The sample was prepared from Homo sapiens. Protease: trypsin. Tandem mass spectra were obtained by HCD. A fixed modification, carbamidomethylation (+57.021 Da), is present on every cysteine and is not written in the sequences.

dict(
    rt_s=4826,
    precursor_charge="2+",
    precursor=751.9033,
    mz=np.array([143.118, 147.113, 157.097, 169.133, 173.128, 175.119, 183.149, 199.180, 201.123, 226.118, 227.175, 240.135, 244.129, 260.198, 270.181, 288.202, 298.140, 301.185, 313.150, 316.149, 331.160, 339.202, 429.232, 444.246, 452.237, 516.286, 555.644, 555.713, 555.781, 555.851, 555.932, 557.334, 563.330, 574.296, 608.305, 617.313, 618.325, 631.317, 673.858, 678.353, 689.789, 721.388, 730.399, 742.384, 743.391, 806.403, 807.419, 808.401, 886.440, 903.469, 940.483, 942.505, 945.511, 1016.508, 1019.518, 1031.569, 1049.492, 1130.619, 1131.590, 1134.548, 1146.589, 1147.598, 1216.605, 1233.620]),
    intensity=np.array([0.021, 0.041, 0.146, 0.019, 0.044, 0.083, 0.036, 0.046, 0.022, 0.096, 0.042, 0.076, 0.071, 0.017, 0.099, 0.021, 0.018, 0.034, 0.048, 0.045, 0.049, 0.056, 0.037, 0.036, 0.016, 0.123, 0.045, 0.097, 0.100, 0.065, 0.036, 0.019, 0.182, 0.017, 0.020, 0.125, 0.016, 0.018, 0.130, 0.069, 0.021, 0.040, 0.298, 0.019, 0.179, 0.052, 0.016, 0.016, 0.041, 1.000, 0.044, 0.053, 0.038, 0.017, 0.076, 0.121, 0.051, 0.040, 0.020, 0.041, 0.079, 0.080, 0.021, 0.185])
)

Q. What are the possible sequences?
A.
1. (carb)-LLSDKPQDFQIR (0.99)

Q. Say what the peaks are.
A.
y7	903.469
y10	1233.620
y4	563.330
precursor-NH3^2	743.391
b1	157.097
y11^2	673.858
y10^2	617.313
y8^2	516.286
y8	1031.569
b2	270.181
internal PQ	226.118
y1	175.119
y9 isotope	1147.598
y9	1146.589
internal DK	244.129
y5	678.353
b3-H2O	339.202
internal SDK	331.160
internal SDK-H2O	313.150
internal LSD	316.149
internal LS-CO	173.128
b8	940.483
y7-NH3	886.440
internal LSDK	444.246
internal LS	201.123
y10-NH3	1216.605
y2	288.202
b10^2	608.305
internal LSD-H2O	298.140
y7^2	452.237